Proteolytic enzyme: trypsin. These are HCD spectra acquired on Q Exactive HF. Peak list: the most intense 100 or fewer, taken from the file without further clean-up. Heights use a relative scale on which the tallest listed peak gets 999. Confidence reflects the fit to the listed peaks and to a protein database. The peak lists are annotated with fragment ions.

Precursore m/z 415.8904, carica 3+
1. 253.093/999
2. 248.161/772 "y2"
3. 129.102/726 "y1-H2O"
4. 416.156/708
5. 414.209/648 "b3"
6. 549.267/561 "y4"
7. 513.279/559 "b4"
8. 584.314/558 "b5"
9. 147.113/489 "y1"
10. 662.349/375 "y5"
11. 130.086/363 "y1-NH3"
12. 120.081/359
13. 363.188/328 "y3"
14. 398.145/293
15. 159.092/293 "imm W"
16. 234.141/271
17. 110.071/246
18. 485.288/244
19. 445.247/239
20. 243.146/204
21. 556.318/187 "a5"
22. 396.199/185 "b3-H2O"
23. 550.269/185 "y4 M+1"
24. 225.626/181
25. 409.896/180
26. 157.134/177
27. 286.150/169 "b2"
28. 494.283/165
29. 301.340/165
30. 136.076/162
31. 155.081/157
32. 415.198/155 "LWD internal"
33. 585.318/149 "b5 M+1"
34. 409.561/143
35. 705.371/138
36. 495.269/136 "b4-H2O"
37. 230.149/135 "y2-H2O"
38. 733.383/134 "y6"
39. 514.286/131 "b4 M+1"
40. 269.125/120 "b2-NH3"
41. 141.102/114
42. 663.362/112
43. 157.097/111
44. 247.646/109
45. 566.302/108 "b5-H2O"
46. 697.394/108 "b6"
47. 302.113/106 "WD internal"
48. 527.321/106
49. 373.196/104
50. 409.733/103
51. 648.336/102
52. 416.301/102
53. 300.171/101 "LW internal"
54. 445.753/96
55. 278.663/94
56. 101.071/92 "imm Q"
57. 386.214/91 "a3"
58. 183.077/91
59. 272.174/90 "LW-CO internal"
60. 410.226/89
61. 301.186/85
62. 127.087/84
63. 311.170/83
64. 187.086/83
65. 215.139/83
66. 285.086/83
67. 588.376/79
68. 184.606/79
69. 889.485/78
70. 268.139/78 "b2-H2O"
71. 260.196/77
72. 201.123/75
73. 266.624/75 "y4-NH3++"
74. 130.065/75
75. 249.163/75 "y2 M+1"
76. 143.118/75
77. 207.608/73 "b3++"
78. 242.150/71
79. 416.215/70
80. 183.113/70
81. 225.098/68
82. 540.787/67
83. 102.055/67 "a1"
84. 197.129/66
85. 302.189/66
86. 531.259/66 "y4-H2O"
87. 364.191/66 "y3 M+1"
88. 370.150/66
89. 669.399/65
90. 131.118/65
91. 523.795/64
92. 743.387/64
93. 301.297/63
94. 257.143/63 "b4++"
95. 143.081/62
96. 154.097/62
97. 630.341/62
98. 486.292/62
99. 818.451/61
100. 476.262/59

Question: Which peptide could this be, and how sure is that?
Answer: ERQVALWDTK
Posterior probability: 0.99